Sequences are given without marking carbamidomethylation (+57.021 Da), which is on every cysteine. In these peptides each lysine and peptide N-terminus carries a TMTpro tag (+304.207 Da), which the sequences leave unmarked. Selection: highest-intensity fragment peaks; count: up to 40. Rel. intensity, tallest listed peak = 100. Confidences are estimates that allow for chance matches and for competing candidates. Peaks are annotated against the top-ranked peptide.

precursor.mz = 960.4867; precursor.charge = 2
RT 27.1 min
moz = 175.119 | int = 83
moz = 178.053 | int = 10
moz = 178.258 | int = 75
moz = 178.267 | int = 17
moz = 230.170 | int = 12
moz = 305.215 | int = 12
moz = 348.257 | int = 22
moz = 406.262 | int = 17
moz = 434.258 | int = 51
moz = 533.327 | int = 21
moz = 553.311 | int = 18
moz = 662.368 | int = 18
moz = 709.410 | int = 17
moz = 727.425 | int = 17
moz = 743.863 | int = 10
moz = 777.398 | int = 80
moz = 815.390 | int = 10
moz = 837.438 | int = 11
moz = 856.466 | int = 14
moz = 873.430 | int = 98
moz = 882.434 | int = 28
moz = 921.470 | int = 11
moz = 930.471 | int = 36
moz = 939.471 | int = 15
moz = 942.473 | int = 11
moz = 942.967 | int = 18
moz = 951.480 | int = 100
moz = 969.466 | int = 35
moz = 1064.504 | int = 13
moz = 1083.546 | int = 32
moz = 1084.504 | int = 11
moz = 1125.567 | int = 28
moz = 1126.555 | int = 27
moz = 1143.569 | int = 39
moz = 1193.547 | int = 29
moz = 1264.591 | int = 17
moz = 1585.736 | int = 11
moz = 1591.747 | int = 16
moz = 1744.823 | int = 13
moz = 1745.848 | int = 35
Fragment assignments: 175.119 y1 | 305.215 intact tag | 406.262 a1 | 434.258 b1 | 533.327 b2 | 662.368 b3 | 709.410 y6-H2O | 727.425 y6 | 743.863 y13^2 | 777.398 b4 | 856.466 y7 | 873.430 b13^2 | 951.480 prec-H2O^2 | 1064.504 b7 | 1125.567 y10-H2O | 1126.555 y10-NH3 | 1143.569 y10 | 1193.547 b8 | 1264.591 b9 | 1745.848 b13
Possible identities:
1) EVEDASEEAPLRDR (confidence 99%)
Modified residues: only the fixed ones
Chemical formula: C73[13C]7H131N21[15N]2O31
Calculated mass: 1918.9557 Da
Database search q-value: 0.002
Source protein: Sarcalumenin (Srl, Q7TQ48)
Taxon: Mus musculus
Neutral mass: 1918.959 Da
Termini: one end was not made by the enzyme
Order not fixed by the main ion series: A5-E7, P10-D13

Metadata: Sample organism: Mus musculus. Conditions of this sample: material: heart. Proteolysis: trypsin. The spectra come from Orbitrap Fusion Lumos, and fragmentation was by HCD.